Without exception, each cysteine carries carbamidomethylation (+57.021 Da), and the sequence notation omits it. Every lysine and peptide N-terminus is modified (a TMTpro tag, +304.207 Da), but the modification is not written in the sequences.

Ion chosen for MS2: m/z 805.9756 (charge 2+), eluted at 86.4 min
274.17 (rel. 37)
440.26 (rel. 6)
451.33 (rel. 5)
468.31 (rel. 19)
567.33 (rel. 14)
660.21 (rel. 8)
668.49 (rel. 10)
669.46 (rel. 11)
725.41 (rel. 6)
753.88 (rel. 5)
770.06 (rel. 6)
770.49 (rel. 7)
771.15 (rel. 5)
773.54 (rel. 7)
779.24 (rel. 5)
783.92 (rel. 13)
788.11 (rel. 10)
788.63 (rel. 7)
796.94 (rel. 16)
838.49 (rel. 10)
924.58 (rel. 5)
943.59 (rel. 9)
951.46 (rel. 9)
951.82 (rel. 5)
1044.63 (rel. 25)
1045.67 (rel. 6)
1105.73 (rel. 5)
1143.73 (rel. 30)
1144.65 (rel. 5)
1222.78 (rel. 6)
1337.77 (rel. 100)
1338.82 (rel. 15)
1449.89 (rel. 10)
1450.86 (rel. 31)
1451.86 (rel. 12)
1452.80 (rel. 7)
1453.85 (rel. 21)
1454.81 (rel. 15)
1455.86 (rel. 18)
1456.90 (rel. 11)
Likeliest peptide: YVTGIITAVDVR (confidence 99%)
Modifications: only the fixed ones
Elemental formula: C67[13C]7H124N16[15N]2O21
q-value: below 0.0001
Protein: Rifampin monooxygenase (KY5_0184, A0A291Q0U3)
Position in protein: 367-378
Organism: Streptomyces formicae
Observed mass: 1609.937 Da
Assigned peaks: 274.17 y2, 440.26 a1, 468.31 b1, 567.33 b2, 668.49 b3, 725.41 b4, 773.54 y7, 796.94 p-H2O²⁺, 838.49 b5, 943.59 y9, 951.46 b6, 1044.63 y10, 1045.67 y10 13C, 1105.73 b8-H2O, 1143.73 y11, 1144.65 y11 13C, 1222.78 b9, 1337.77 b10, 1338.82 b10 13C

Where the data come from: The origin of the sample is Streptomyces formicae. Sample conditions: material: whole-cell biomass; medium: SFM agar; time: 5 days growth. Proteolysis: trypsin. The instrument in this experiment was Orbitrap Eclipse; ions were fragmented by CID. Fragments were measured at unit resolution, so match them within 0.5 m/z.